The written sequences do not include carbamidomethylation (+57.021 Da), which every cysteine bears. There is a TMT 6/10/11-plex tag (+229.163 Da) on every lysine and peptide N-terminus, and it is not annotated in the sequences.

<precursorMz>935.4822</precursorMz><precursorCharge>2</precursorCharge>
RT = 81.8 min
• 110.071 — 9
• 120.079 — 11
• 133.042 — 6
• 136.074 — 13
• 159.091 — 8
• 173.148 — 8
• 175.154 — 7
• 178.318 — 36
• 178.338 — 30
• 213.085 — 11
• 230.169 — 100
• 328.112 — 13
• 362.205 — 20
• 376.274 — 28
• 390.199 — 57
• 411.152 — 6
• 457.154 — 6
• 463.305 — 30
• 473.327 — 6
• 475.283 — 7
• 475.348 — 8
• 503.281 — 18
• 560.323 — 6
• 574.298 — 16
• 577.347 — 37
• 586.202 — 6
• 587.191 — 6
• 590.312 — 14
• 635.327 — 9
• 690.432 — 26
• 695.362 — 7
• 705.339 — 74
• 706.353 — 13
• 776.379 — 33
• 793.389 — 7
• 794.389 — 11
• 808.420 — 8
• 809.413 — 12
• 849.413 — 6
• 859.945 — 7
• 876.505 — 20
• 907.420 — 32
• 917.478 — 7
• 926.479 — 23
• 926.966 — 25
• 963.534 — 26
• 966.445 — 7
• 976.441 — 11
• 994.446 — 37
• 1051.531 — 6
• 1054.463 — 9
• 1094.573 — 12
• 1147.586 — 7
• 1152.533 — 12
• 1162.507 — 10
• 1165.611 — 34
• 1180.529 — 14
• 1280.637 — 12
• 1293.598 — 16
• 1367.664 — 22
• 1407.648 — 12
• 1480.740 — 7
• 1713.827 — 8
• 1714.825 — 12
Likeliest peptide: CISDAMSWLNSK (prob. 0.99)
Mods: only the fixed ones
Formula: C75[13C]8H134N18[15N]2O24S2
Calculated mass: 1868.9530 Da
Precursor error: -1.7 ppm
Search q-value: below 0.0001
From protein: Heat shock 70 kDa protein 4L (HSPA4L, O95757)
Location: 740-751
Taxon: Homo sapiens
Identified fragments: y1 = 376.274 | y2 = 463.305 | y3 = 577.347 | y4 = 690.432 | y5 = 876.505 | y6 = 963.534 | y7 = 1094.573 | y8 = 1165.611 | y9 = 1280.637 | y10 = 1367.664 | y11 = 1480.740 | b1 = 390.199 | b2 = 503.281 | b3 = 590.312 | b4 = 705.339 | b5 = 776.379 | b6 = 907.420 | b7 = 994.446 | b8 = 1180.529 | b9 = 1293.598 | b10 = 1407.648 | y3-17 = 560.323 | y8-18 = 1147.586 | y8-18^2+ = 574.298 | b7-18 = 976.441 | b8-18 = 1162.507 | a1 = 362.205 | a2 = 475.283 | a7 = 966.445 | a8 = 1152.533 | parent-18^2+ = 926.479 | parent-17^2+ = 926.966 | immonium C(cam) = 133.042 | immonium W = 159.091 | whole tag = 230.169

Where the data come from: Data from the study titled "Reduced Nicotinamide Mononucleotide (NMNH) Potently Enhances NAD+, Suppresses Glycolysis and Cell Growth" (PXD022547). Sample origin: Homo sapiens. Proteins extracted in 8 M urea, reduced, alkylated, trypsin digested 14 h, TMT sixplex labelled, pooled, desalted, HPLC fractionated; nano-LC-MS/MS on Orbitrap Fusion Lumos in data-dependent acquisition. The sample: material: cultured cells. Protein cleavage by trypsin. Acquisition: HCD on Orbitrap Fusion Lumos.